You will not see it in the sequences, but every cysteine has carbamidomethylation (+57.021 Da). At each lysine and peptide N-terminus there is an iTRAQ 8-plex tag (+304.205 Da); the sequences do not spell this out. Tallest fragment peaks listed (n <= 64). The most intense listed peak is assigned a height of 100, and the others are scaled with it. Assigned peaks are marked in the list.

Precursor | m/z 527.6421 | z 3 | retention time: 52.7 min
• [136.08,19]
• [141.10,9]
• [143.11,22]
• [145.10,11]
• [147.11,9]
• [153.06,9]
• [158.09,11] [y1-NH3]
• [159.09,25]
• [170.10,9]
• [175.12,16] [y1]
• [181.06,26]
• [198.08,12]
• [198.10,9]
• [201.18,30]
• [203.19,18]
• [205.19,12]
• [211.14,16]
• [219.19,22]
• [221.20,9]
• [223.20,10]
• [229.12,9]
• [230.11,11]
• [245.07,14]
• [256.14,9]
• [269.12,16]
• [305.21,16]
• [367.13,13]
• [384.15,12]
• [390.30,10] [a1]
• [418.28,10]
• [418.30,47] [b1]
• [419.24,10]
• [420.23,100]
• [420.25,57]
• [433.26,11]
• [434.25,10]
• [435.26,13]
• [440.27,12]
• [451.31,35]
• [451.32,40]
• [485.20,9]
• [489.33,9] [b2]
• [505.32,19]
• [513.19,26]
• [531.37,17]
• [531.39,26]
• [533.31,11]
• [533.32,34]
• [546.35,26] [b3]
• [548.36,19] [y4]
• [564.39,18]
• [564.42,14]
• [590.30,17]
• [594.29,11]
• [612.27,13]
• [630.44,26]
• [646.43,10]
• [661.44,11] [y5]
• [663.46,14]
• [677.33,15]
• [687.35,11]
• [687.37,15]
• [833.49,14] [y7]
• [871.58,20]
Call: LAGMADGLFLLR (confidence 90%)
Mass error: -1.1 ppm; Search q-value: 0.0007; Protein match: Tyrosine-protein kinase (ZAP70, A0ABI7XBD1); Taxon: Felis catus; Residues the ladder does not order: M4-A5, D6-G7, F9-L11

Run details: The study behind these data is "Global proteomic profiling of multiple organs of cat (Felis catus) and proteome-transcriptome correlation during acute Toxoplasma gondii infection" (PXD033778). This sample is of Felis catus origin. Recorded for this sample: time: 7 days post-infection. Proteolytic enzyme: trypsin. The data come from TripleTOF 5600.